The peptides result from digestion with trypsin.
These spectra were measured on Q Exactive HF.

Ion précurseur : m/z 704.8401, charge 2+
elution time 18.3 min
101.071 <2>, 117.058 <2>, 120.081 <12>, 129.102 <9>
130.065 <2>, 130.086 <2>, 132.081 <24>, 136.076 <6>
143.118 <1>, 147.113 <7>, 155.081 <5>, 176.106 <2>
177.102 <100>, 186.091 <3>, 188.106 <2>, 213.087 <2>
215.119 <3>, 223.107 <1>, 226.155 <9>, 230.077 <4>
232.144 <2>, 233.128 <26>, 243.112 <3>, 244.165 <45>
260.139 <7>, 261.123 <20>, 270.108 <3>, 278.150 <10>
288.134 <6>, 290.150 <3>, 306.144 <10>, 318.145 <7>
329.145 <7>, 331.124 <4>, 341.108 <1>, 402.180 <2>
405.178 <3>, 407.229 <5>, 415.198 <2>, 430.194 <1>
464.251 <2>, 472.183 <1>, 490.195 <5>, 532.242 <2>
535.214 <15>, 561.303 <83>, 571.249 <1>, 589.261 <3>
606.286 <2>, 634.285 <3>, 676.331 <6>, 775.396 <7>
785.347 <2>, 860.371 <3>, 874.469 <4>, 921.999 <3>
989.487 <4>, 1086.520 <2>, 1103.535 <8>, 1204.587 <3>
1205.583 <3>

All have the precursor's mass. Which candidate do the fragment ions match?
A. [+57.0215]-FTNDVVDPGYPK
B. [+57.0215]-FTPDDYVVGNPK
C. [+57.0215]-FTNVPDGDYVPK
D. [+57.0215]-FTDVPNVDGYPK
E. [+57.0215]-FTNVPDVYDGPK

A, that is, [+57.0215]-FTNDVVDPGYPK.

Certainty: strong, 90%
Fragment annotation: 177.102 a1 | 561.303 y5 | 244.165 y2 | 233.128 internal-YP-CO | 261.123 internal-YP | 535.214 b4 | 120.081 imm F | 278.150 a2 | 306.144 b2 | 129.102 y1-H2O | 226.155 y2-H2O | 1103.535 y10 | 329.145 internal-NDV | 318.145 internal-PGY | 775.396 y7 | 147.113 y1 | 136.076 imm Y | 676.331 y6 | 288.134 b2-H2O | 155.081 internal-PG | 407.229 y3 | 331.124 internal-TND | 230.077 internal-ND | 874.469 y8 | 989.487 y9 | 634.285 b5 | 270.108 internal-DPG | 1205.583 y11 M+1 | 1204.587 y11 | 464.251 y4 | 130.086 y1-NH3 | 402.180 b3-H2O | 606.286 a5 | 1086.520 y10-NH3 | 415.198 internal-PGYP | 213.087 internal-DP | 430.194 internal-TNDV